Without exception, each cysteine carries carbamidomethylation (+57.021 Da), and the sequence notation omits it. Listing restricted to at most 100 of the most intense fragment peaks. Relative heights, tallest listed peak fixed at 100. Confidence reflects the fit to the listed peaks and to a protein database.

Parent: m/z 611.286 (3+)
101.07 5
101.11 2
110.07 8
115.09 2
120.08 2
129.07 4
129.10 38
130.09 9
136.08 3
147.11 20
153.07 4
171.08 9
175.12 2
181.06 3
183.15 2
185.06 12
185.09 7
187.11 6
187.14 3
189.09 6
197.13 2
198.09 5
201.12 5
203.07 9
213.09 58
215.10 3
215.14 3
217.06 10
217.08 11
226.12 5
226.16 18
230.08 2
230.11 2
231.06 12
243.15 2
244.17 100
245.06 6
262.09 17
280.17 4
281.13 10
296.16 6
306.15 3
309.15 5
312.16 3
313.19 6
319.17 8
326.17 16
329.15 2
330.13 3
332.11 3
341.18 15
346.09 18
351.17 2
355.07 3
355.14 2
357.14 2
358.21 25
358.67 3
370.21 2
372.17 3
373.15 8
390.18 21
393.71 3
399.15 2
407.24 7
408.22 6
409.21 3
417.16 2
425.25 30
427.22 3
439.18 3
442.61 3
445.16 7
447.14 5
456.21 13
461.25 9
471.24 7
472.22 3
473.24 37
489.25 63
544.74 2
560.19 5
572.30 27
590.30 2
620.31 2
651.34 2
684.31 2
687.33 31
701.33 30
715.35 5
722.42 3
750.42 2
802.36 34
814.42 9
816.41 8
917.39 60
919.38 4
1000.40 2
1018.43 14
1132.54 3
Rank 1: M[Oxidation]NKVPDLTDDDVDNPK, firm, 99%
Modifications: oxidation on M1; Elemental formula: C75H122N20O31S; Explained intensity: 81%; Cleavages seen: 13 of 15; Protein: Cytoplasmic filament protein A (cfpA, Q9RR47); Measured neutral mass: 1830.836 Da; Order not fixed by the main ion series: M1-N2, P5-D6
Fragment matches: 244.17 (y(2)+) | 489.25 (b(4)+) | 917.39 (y(8)+) | 213.09 (PD internal) | 129.10 (y(1)-H2O+) | 473.24 (y(4)+) | 802.36 (y(7)+) | 687.33 (y(6)+) | 425.25 (b(4)-CH4SO+) | 701.33 (b(6)+) | 572.30 (y(5)+) | 358.21 (y(3)+) | 390.18 (b(3)+) | 147.11 (y(1)+) | 346.09 (DDD internal) | 226.16 (y(2)-H2O+) | 262.09 (b(2)+) | 326.17 (PDL internal) | 341.18 (y(3)-NH3+) | 1018.43 (y(9)+) | 456.21 (y(4)-NH3+) | 231.06 (DD internal) | 217.08 (TD internal) | 461.25 (a(4)+) | 130.09 (y(1)-NH3+) | 203.07 (DD-CO internal) | 814.42 (b(7)+) | 373.15 (b(3)-NH3+) | 445.16 (DDDV internal) | 185.09 (PD-CO internal) | 471.24 (b(4)-H2O+) | 189.09 (TD-CO internal) | 245.06 (b(2)-NH3+) | 187.11 (DV-CO internal) | 198.09 (b(2)-CH4SO+) | 447.14 (TDDD internal) | 312.16 (VPD internal) | 215.10 (DV internal) | 330.13 (DDV internal) | 187.14 (LT-CO internal) | 372.17 (b(3)-H2O+) | 472.22 (b(4)-NH3+) | 215.14 (LT internal) | 332.11 (TDD internal) | 427.22 (PDLT internal) | 750.42 (b(7)-CH4SO+) | 243.15 (NK internal) | 329.15 (VDN internal) | 351.17 (b(6)++) | 197.13 (VP internal) | 230.08 (DN internal) | 101.11 (imm(K)) | 684.31 (b(6)-NH3+)

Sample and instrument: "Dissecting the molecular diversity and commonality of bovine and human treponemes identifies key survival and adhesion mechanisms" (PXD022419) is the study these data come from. Experimental condition: material: cell pellet. Proteins were subjected to digestion with trypsin. The measurements were made on Q Exactive.